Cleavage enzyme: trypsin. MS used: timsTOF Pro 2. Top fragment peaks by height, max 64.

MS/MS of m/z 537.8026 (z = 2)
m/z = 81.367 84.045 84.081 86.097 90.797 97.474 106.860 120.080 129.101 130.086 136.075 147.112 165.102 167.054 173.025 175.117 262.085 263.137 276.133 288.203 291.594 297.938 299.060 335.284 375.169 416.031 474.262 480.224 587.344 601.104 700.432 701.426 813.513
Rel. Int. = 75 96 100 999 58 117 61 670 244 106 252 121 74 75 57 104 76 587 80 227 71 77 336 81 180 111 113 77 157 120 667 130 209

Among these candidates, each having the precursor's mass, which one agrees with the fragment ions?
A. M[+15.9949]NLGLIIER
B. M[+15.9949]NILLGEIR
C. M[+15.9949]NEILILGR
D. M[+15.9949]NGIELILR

Final answer: B, M[+15.9949]NILLGEIR. Ion types: b and y; matched: 5 for A, 8 for B, 3 for C and 4 for D.

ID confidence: very strong, 99%
Fragment ions:
E-H2O immonium 84.045
L/I immonium 86.097
y1 175.117
b2 262.085
y2 288.203
b3 375.169
y4 474.262
y5 587.344
y6 700.432
y7 813.513